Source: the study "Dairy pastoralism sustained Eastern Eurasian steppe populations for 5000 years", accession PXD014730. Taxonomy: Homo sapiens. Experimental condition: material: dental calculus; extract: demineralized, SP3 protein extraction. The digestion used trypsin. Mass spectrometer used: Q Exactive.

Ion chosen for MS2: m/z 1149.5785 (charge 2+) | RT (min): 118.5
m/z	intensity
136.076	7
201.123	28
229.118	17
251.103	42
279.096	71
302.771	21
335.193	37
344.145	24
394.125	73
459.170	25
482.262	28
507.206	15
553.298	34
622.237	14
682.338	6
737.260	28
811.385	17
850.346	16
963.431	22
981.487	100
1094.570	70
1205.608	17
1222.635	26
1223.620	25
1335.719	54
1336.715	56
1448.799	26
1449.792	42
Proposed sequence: DYN[Deamidated]LN[Deamidated]DILLQLGIEEAFTSK [high]
Molecular formula: C103H160N22O37
Calculated mass: 2297.1315 Da
Error: +4.8 ppm
Bond coverage: 15 of 19
Protein match: Alpha-1-antichymotrypsin (SERPINA3, P01011)
Stretches of unproven order: D1-Y2, G12-I13, T18-K20
Peak labels:
* 335.193 = y3
* 482.262 = y4
* 553.298 = y5
* 682.338 = y6
* 811.385 = y7
* 981.487 = y9
* 1094.570 = y10
* 1222.635 = y11
* 1335.719 = y12
* 1448.799 = y13
* 279.096 = b2
* 394.125 = b3
* 507.206 = b4
* 622.237 = b5
* 737.260 = b6
* 850.346 = b7
* 963.431 = b8
* 1205.608 = y11-17
* 251.103 = a2
* 201.123 = int. N[Deamidated]L-28
* 229.118 = int. N[Deamidated]L
* 344.145 = int. N[Deamidated]LN[Deamidated]
* 459.170 = int. N[Deamidated]LN[Deamidated]D
* 136.076 = Imm-Y
* 1336.715 = y12+i
* 1449.792 = y13+i